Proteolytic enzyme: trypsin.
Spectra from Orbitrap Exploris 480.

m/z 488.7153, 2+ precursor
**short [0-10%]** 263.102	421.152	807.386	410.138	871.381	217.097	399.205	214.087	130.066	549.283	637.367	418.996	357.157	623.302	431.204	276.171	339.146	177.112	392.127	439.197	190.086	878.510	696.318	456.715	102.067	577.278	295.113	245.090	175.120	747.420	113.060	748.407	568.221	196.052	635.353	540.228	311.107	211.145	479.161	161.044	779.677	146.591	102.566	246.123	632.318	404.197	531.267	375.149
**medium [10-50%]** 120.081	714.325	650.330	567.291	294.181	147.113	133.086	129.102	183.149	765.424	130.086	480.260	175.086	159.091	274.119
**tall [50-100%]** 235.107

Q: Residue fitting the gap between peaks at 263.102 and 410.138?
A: gap=147.036; residue=methionine (M) with oxidation; residue mass=147.035

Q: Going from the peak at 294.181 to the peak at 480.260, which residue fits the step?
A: Observed difference: 186.079. Matching residue: tryptophan (W). Residue mass: 186.079.

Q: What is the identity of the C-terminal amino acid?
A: K (lysine).

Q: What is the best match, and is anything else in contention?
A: DFM(ox)SWFK (99%)

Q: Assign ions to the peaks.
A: 120.081 -> imm(F) | 129.102 -> y(1)-H2O | 130.086 -> y(1)-NH3 | 147.113 -> y(1) | 159.091 -> imm(W) | 235.107 -> a(2) | 245.090 -> b(2)-H2O | 246.123 -> int SW-CO | 263.102 -> b(2) | 274.119 -> int SW | 276.171 -> y(2)-H2O | 294.181 -> y(2) | 295.113 -> int FM(ox) | 392.127 -> b(3)-H2O | 399.205 -> y(6)-CH4SO 2+ | 410.138 -> b(3) | 421.152 -> int M(ox)SW | 431.204 -> y(6) 2+ | 456.715 -> precursor-CH4SO 2+ | 479.161 -> b(4)-H2O | 480.260 -> y(3) | 549.283 -> y(4)-H2O | 567.291 -> y(4) | 568.221 -> int FM(ox)SW | 650.330 -> y(5)-CH4SO | 696.318 -> y(5)-H2O | 714.325 -> y(5)

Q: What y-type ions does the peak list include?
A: y1, y2, y3, y4, y5 and y6.

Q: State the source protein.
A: Large ribosomal subunit protein mL50 (MRPL13, Q02204), residues 38 to 44.